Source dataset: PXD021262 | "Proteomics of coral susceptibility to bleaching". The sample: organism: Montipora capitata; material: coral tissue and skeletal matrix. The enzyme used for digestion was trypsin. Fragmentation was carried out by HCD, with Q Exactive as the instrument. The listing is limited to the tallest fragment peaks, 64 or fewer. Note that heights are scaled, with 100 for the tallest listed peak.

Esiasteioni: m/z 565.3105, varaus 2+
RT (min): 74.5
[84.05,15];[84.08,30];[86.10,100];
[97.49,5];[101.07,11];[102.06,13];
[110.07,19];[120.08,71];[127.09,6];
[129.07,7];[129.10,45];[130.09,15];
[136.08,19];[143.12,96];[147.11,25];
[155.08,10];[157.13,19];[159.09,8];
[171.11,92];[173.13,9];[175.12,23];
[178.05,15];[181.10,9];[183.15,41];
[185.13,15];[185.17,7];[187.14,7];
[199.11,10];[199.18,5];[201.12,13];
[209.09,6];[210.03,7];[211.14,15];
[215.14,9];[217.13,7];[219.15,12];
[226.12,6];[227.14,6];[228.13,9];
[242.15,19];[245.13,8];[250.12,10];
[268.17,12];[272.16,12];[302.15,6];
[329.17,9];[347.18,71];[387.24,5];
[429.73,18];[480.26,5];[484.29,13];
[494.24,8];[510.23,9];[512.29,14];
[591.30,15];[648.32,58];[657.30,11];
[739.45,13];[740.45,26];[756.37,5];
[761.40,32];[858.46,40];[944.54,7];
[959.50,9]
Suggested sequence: AVTPLGPFPCK [secure, 99%]
Mods: none; Calculated mass: 1128.6002 Da; Bonds covered: 9 of 10; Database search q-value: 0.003
Peak identities:
m/z 86.10: imm(L/I)
m/z 143.12: a2
m/z 171.11: b2
m/z 347.18: y3
m/z 120.08: imm(F)
m/z 648.32: y6
m/z 129.10: y1-H2O
m/z 183.15: internal-PL-CO
m/z 858.46: y8
m/z 761.40: y7
m/z 84.08: imm(K-NH3)
m/z 147.11: y1
m/z 429.73: y8^2
m/z 211.14: internal-PL
m/z 591.30: y5
m/z 130.09: y1-NH3
m/z 512.29: internal-PLGPF
m/z 201.12: internal-VT
m/z 268.17: internal-PLG
m/z 272.16: b3
m/z 199.11: internal-TP
m/z 250.12: y2
m/z 155.08: internal-GP
m/z 329.17: y3-H2O
m/z 181.10: internal-TP-H2O
m/z 173.13: internal-VT-CO
m/z 959.50: y9
m/z 494.24: y4
m/z 245.13: internal-PF
m/z 217.13: internal-PF-CO
m/z 302.15: internal-GPF
m/z 127.09: internal-GP-CO
m/z 480.26: y9^2